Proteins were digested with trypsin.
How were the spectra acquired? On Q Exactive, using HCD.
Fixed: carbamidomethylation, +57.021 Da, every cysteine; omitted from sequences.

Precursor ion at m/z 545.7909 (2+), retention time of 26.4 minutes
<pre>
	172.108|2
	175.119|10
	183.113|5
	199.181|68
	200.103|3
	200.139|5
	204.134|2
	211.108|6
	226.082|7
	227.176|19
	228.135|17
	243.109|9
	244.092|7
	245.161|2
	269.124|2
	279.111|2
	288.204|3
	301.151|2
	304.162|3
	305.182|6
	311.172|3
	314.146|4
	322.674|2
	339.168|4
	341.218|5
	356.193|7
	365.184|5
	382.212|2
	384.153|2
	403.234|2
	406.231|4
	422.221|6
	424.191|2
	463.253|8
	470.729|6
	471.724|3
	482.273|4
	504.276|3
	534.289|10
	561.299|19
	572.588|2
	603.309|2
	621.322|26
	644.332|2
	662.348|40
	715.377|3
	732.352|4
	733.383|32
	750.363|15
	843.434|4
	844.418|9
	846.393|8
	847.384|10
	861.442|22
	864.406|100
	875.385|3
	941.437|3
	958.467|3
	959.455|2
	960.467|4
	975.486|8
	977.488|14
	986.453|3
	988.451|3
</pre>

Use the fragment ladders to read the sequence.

The precursor ion at m/z 545.7909 carries charge 2+, so its neutral mass is 1089.567 Da.

y series | from C-terminus | start H2O + H+ (19.018):
y ion 305.182: +286.164 = unidentified residues
y ion 406.231: +101.049 = T
y ion 463.253: +57.022 = G
y ion 534.289: +71.036 = A
y ion 621.322: +87.033 = S
y ion 750.363: +129.041 = E
y ion 864.406: +114.043 = N
y ion 977.488: +113.082 = L/I
MH+ exceeds the last y ion by 113.09, corresponding to L/I

The b-ion series, read from the N-terminus, with a start of 1.007 (one proton):
b2 227.176: +226.169 = perhaps L/I + L/I
b3 341.218: +114.042 = N

Combined: LLNESAGT(286.164 Da). These steps give only the mass of each gap. Any L could be I.

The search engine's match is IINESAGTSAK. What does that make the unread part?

The gap of 286.164 is SAK, calculated 286.164.
The whole peptide comes to 1089.567 Da, against 1089.567 measured.

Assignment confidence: 99%
Annotation:
864.406 y9
199.181 a2
621.322 y7
227.176 b2
750.363 y8
977.488 y10
534.289 y6
847.384 y9-NH3
463.253 y5
846.393 y9-H2O
244.092 internal NE
226.082 internal NE-H2O
305.182 y3
200.139 y2-H2O
341.218 b3
732.352 y8-H2O
406.231 y4
960.467 y10-NH3
424.191 y9-NH3^2+
603.309 y7-H2O
Looks chimeric with: INQATGTVER [z=2] - y1 175.119, b2 228.135, y2 304.162, b3 356.193, y3 403.234, y4 504.276, y5 561.299, y6 662.348, y7 733.383, y8 861.442, y9 975.486